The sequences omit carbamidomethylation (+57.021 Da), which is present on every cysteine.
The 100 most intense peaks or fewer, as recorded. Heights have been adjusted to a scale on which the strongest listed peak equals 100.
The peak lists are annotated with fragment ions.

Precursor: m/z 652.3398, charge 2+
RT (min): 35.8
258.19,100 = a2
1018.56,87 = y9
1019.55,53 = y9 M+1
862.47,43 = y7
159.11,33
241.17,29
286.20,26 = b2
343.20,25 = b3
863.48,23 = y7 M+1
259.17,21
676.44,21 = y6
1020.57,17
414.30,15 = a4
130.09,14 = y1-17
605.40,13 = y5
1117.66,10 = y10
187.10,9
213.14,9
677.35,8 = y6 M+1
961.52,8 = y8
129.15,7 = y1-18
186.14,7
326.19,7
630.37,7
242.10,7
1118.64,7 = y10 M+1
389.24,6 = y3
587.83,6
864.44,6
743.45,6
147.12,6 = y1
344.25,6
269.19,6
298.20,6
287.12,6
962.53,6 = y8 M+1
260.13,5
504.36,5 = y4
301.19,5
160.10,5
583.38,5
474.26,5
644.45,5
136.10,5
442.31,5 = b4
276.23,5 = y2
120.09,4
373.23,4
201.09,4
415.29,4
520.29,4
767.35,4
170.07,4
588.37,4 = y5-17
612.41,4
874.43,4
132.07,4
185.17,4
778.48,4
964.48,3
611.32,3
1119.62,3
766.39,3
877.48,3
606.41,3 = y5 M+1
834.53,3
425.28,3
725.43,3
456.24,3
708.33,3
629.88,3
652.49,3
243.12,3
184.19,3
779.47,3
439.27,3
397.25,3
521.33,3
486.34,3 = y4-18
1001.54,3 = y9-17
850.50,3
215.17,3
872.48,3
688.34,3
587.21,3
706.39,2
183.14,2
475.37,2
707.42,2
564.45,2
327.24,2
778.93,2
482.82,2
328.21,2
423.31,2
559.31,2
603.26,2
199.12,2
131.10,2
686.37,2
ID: WVGVWATDIEK (very strong, 99%)
Share of listed intensity explained: 58%; Organism: Nitrosopumilus maritimus; Residues the ladder does not order: none

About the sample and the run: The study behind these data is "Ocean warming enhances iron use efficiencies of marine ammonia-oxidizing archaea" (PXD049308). Species sampled: Nitrosopumilus maritimus SCM1. Protease: trypsin. Acquisition was done on Orbitrap Fusion. The fragment scans are low resolution (about ±0.5 m/z).